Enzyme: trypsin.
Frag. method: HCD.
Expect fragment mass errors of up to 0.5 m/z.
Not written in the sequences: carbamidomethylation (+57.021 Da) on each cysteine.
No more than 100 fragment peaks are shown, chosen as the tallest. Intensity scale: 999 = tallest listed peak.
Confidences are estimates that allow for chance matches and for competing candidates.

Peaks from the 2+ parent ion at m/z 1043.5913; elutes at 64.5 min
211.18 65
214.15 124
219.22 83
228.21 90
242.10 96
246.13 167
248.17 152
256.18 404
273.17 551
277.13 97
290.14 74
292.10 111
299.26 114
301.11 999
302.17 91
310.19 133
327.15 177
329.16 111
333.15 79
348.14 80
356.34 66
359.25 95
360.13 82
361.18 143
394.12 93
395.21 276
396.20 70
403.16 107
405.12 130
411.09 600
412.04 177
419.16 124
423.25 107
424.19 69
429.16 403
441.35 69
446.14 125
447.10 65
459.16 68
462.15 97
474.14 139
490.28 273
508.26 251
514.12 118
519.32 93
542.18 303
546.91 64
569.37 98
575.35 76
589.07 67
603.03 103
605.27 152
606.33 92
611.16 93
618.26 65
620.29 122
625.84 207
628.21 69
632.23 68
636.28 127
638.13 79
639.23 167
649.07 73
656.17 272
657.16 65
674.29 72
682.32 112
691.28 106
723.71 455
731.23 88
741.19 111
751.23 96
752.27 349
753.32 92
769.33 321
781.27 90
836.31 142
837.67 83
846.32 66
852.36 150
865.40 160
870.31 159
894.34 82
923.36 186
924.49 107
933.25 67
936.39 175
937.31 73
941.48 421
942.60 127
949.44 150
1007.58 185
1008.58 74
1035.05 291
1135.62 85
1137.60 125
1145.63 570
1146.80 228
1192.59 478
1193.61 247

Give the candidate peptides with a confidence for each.
HYQLNLTAPVLLSQLFTK
ID confidence: high, 99%

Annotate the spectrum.
y2+ 248.17; a2+ 273.17; b2+ 301.11; y3+ 395.21; y3+ iso1 396.20; b3-H2O+ 411.09; b3+ 429.16; y4-H2O+ 490.28; y4+ 508.26; b4+ 542.18; y5-H2O+ 618.26; a5+ 628.21; y5+ 636.28; b5-H2O+ 638.13; b5-NH3+ 639.23; b5+ 656.17; b5+ iso1 657.16; b6-NH3+ 752.27; b6-NH3+ iso1 753.32; b6+ 769.33; y7+ 836.31; b7-H2O+ 852.36; b7+ 870.31; b8-H2O+ 923.36; b8+ 941.48; b8+ iso1 942.60; y8+ 949.44; b10+ 1137.60; y10+ 1145.63; y10+ iso1 1146.80

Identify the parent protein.
Benzil reductase ((S)-benzoin forming) (yueD, O32099), residues 101 to 118.

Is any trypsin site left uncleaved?
No, none.

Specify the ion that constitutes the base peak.
That's b2+ at m/z 301.11, in other words the first 2 residues (HY), charge 1+.

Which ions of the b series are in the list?
b2, b3, b4, b5, b6, b7, b8 and b10.